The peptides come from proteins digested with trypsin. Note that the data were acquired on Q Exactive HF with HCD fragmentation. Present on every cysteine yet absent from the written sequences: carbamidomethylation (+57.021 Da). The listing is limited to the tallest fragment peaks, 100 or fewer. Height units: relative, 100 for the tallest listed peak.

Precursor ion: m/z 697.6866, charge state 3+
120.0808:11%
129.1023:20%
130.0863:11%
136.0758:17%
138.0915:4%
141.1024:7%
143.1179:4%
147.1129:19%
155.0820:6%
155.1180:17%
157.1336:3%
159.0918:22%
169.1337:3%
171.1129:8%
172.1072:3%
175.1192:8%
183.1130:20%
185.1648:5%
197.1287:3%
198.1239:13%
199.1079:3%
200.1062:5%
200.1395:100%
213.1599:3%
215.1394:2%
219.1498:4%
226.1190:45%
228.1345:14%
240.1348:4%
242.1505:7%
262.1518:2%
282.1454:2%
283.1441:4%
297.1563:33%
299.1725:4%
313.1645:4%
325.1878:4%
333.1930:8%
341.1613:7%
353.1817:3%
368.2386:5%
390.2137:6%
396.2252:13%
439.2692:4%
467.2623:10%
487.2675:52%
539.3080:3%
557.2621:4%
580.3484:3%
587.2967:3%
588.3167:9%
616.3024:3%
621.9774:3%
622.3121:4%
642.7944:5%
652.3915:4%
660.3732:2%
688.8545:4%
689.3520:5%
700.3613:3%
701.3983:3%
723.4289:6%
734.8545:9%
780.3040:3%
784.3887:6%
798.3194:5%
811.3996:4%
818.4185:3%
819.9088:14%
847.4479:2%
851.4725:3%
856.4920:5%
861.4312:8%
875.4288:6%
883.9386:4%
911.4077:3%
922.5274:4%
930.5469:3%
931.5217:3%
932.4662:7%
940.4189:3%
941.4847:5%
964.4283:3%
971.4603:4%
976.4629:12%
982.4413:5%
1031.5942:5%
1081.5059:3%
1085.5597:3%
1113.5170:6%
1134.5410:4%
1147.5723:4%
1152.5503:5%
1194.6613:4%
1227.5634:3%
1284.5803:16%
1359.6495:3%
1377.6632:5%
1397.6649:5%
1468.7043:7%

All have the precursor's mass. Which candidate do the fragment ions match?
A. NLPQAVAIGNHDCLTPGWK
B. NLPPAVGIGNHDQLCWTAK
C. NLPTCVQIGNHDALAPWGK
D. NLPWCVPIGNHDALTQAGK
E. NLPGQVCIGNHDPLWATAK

A

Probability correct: 99%
What each peak is:
129.1023: y_1-H2O
130.0863: y_1-NH3
143.1179: internal-AV-CO
147.1129: y_1
155.0820: internal-PG
159.0918: imm(W)
171.1129: internal-AV
197.1287: internal-LT-H2O
198.1239: internal-PQ-CO
199.1079: internal-TP
200.1395: a_2
215.1394: internal-LT
226.1190: internal-PQ
228.1345: b_2
242.1505: internal-AVA
297.1563: internal-PQA
299.1725: internal-QAV
325.1878: b_3
333.1930: y_2
341.1613: internal-PGW
390.2137: y_3
396.2252: internal-PQAV
467.2623: internal-PQAVA
487.2675: y_4
557.2621: y_9++
580.3484: internal-PQAVAI
588.3167: y_5
621.9774: y_17+++
622.3121: y_17+++ M+1
642.7944: y_11++
701.3983: y_6
734.8545: y_13++
784.3887: y_14++
811.3996: y_15-NH3++
819.9088: y_15++
861.4312: y_7
875.4288: y_16-NH3++
883.9386: y_16++
932.4662: y_17++
976.4629: y_8
1113.5170: y_9
1227.5634: y_10
1284.5803: y_11
1397.6649: y_12
1468.7043: y_13